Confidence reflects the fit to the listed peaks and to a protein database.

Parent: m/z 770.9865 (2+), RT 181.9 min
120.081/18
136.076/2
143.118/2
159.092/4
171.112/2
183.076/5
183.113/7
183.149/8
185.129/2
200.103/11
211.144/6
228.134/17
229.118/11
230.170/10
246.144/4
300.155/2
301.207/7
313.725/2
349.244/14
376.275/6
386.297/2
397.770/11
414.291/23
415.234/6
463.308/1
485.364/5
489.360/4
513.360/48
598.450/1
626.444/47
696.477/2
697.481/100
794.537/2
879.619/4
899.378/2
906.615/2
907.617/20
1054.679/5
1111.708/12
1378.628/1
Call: [+229.1629]-ALVIAPLFGIAQV
Chance of being right: 0.99
Modifications: a TMT 6/10/11-plex tag on the N-terminus; Monoisotopic mass: 1539.9591 Da; Share of listed intensity explained: 86%; Backbone bonds with an ion: 10 of 12; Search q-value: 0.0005; Organism: Homo sapiens; Residues whose order the peaks leave open: I10-A11, Q12-V13
Peak assignments:
m/z 246.144: y_2+
m/z 301.207: b_1+
m/z 414.291: b_2+
m/z 513.360: b_3+
m/z 626.444: b_4+
m/z 697.481: b_5+
m/z 794.537: b_6+
m/z 907.617: b_7+
m/z 1054.679: b_8+
m/z 1111.708: b_9+
m/z 228.134: y_2-H2O+
m/z 229.118: y_2-NH3+
m/z 300.155: y_3-NH3+
m/z 386.297: a_2+
m/z 485.364: a_3+
m/z 598.450: a_4+
m/z 879.619: a_7+
m/z 143.118: int. GI-CO
m/z 171.112: int. GI
m/z 183.149: int. PL-CO
m/z 185.129: int. IA
m/z 200.103: int. AQ
m/z 211.144: int. PL
m/z 415.234: int. PLFG
m/z 120.081: immonium F
m/z 230.170: tag ion

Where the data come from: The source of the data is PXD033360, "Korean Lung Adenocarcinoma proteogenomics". Organism: Homo sapiens. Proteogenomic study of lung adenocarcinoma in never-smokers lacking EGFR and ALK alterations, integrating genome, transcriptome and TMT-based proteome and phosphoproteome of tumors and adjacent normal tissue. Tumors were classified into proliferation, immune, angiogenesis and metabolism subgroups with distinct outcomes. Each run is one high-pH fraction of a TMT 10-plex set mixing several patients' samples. Conditions of this sample: material: lung tissue; clinical group: never-smoker lung adenocarcinoma without EGFR or ALK alteration; extract: tryptic peptides, high-pH reversed-phase fraction, global proteome; fraction: 13. Peptides were generated by digestion with trypsin. The mass spectrometer used was Q Exactive, with HCD as the fragmentation method.